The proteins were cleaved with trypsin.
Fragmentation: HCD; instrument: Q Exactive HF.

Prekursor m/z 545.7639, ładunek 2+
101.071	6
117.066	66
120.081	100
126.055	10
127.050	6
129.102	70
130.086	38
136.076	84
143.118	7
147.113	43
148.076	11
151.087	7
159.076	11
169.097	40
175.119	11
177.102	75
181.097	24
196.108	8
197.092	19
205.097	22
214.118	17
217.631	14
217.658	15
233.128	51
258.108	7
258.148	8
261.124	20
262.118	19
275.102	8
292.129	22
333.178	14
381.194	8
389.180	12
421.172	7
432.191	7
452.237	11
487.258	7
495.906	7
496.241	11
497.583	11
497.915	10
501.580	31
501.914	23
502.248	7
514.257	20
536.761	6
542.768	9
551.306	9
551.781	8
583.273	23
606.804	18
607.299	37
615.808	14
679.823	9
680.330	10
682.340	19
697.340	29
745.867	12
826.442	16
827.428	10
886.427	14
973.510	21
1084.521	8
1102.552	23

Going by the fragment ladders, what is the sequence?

For the precursor at m/z 545.7639 in charge state 2+, the neutral mass is 1089.513 Da.

y ladder from the C-terminus, baseline water + proton = 19.018:
y1 147.113: +128.095 = K
y2 333.178: +186.065 = E(+57.02)
y3 496.241: +163.063 = Y
y4 583.273: +87.032 = S
y5 682.340: +99.067 = V
y7 886.427: +204.087 = a gap that could be F + G
From the last y ion up to MH+: 204.09 = a gap that could be F + G

The b ions, taken from the N-terminus, build up from a proton (1.007):
b2 205.097: +204.090 = a gap that could be F + G
b3 262.118: +57.021 = G

From b 262.118, y 682.340 and the neutral mass: 147.07 = F

Reading, N- to C-terminus: <gap 204.090>GFVSYE[Carbamidomethyl]K (unresolved stretches are given as masses).

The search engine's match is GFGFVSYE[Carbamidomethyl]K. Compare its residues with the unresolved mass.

- GF: calculated 204.090, observed 204.090
Calculated mass 1089.513 Da; observed 1089.513 Da.

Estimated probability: 0.90
Peaks accounted for: 147.11 y1, 333.18 y2, 496.24 y3, 583.27 y4, 682.34 y5, 886.43 y7, 205.10 b2, 262.12 b3, 129.10 y1-18, 130.09 y1-17, 177.10 a2, 536.76 parent-18^2+, 120.08 F immonium, 136.08 Y immonium